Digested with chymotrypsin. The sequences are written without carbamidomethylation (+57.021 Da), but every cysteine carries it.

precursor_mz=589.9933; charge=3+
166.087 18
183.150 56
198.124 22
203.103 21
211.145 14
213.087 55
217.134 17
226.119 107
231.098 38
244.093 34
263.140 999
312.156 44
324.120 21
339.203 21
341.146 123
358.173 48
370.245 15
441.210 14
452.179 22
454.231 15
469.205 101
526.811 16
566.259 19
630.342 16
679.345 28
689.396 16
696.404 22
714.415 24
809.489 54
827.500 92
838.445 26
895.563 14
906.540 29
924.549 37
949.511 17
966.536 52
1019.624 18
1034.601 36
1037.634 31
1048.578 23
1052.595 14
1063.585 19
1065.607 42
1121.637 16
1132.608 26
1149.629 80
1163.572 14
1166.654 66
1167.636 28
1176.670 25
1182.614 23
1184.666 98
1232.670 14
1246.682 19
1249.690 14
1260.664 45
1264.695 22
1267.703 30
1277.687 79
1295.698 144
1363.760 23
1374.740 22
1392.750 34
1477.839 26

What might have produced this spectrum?
ETVKKQLPQDQPLPF (prob. 99%)

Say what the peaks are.
y1: 166.09
int. LP-CO: 183.15
int. PQ-CO: 198.12
a2: 203.10
int. LP: 211.15
b2-H2O: 213.09
int. PQ: 226.12
b2: 231.10
int. QD: 244.09
y2: 263.14
b3-H2O: 312.16
int. QLP: 339.20
int. PQD: 341.15
int. KQL: 370.25
int. LPQD: 454.23
int. PQDQ: 469.21
b9 2+: 526.81
int. PQDQP: 566.26
int. PQDQPL: 679.35
b6-H2O: 696.40
b6: 714.42
b7-H2O: 809.49
b7: 827.50
b8-H2O: 906.54
b8: 924.55
b9-H2O: 1034.60
b10-H2O: 1149.63
b10: 1167.64
y10: 1182.61
a11: 1267.70
b11-H2O: 1277.69
b11: 1295.70
b12-H2O: 1374.74
b12: 1392.75

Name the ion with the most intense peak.
That's y2 at m/z 263.140, in other words the last 2 residues (PF), charge 1+.

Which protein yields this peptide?
Mitochondrial dicarboxylate carrier (slc-25a10, G5EE96), residues 85 to 99.